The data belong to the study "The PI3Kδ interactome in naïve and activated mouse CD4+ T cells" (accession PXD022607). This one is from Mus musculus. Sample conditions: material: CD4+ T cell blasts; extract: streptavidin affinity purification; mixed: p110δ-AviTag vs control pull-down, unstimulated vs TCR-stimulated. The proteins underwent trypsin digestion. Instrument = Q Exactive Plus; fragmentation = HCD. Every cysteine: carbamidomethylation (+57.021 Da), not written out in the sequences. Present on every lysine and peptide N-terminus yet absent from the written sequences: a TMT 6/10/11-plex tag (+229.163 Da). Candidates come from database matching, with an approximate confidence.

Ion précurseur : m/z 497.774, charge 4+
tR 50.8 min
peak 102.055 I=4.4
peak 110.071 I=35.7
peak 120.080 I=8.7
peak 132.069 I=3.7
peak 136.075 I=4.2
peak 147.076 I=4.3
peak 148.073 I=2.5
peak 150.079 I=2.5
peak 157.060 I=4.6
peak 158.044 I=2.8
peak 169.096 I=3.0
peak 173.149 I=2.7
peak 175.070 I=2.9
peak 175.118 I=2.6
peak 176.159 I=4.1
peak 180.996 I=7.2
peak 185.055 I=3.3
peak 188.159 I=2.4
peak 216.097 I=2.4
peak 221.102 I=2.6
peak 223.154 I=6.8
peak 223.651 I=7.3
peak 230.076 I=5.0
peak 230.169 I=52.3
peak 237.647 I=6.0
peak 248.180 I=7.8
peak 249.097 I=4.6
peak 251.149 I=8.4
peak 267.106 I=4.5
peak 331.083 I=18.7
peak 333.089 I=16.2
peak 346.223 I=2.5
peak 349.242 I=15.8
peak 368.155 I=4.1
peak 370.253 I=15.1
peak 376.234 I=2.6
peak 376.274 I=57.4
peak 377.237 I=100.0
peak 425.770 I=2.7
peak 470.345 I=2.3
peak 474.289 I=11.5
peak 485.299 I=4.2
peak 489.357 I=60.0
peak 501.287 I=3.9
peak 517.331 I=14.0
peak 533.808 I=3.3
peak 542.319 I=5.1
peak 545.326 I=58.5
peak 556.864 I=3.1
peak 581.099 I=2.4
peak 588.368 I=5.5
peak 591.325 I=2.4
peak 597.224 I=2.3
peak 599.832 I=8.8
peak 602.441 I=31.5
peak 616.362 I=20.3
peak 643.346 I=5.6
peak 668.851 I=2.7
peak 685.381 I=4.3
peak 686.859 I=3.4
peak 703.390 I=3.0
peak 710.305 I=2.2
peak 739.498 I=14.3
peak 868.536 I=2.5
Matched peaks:
mz,ion
377.237,b1
489.357,y2
545.326,b3
376.274,y1
230.169,cleaved tag
110.071,immonium H
602.441,y3
616.362,b4
349.242,a1
370.253,y4^2
739.498,y4
517.331,a3
474.289,b2
599.832,y8^2
120.080,immonium F
251.149,internal-HL
223.154,internal-HL-CO
643.346,y9^2
588.368,a4
542.319,y7^2
230.076,internal-DN
249.097,internal-EH-H2O
157.060,internal-SS-H2O
267.106,internal-EH
102.055,immonium E
147.076,internal-SS-CO
685.381,b5-H2O
485.299,y6^2
368.155,internal-TEH
686.859,y10^2
533.808,y7-NH3^2
703.390,b5
169.096,internal-PA
175.070,internal-SS
425.770,y5-H2O^2
868.536,y5
216.097,internal-NT
Ranking:
  FPAASSDNTEHLIK	0.99
PTMs: only the fixed ones; Calculated mass: 1987.0780 Da; Bonds covered: 13 of 13; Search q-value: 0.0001